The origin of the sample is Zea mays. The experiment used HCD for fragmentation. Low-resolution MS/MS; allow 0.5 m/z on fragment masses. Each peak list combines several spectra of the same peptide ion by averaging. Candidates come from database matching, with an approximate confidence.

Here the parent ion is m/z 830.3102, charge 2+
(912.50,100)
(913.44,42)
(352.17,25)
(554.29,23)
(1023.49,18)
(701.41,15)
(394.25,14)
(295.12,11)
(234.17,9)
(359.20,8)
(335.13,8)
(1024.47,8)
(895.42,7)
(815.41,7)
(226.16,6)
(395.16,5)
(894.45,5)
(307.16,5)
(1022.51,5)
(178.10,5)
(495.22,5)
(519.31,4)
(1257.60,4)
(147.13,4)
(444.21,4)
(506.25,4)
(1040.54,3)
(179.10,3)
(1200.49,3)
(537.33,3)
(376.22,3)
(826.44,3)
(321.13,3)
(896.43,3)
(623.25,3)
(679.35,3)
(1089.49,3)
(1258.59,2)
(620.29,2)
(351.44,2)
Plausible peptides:
1) QNC[Carbamidomethyl]GC[Carbamidomethyl]QPNFC[Carbamidomethyl]C[Carbamidomethyl]SK, secure
Elemental formula: C63H98N22O23S4; Calculated monoisotopic mass: 1658.6058 Da; Source protein: Endochitinase A (CHIA, P29022); Residues: 26-38; Organism: Zea mays; Order taken from the database: Q1-C3
Interpreted peaks: 912.50 [y7], 913.44 [y7 M+1], 554.29 [y4], 1023.49 [y8-NH3], 701.41 [y5], 394.25 [y3], 234.17 [y2], 1024.47 [y8-NH3 M+1], 895.42 [y7-NH3], 815.41 [y6], 226.16 [b2-NH3], 894.45 [y7-H2O], 1022.51 [y8-H2O], 1257.60 [y10], 147.13 [y1], 1040.54 [y8], 1200.49 [y9], 537.33 [y4-NH3], 376.22 [y3-H2O], 896.43 [y7-NH3 M+1], 1089.49 [b9-NH3], 1258.59 [y10 M+1], 620.29 [b5]